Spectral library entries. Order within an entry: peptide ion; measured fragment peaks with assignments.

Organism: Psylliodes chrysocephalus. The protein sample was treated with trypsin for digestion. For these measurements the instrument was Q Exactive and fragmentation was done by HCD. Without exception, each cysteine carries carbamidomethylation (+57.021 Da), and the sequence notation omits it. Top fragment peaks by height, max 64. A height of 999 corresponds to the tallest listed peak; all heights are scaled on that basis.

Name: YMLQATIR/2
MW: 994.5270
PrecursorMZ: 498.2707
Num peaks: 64
70.066 228
72.081 213
84.045 73 immonium Q-NH3
84.081 103
86.097 945 immonium L/I
87.056 54
101.071 32 immonium Q
102.055 91
104.053 168 immonium M
110.072 74
120.081 250
124.578 81
124.590 76
129.102 220
130.086 74
136.076 679 immonium Y
146.063 55
147.113 176
155.118 34
157.134 65
158.093 32 y1-NH3
173.129 76
175.119 529 y1
183.150 80
187.145 86 internal TI-CO
196.144 276
197.129 106 internal TI-H2O
200.139 225
201.125 99
211.145 125
215.139 64 internal TI
217.137 84
219.113 764
219.150 90
224.140 80
228.135 86
233.129 35
233.165 66
242.150 104 internal LQ
248.161 99
255.145 55
267.116 999 a2
271.177 146 y2-NH3
274.188 34
288.203 57 y2
295.111 400 b2
324.228 59
367.696 75
385.683 113
389.253 72 y3
460.292 355 y4
473.246 66
480.331 57
481.315 237
571.322 64 y5-NH3
573.319 57
587.303 87
588.348 509 y5
701.431 789 y6
734.383 58
749.410 77
767.378 73
771.362 89
832.467 138 y7
How sure: 0.99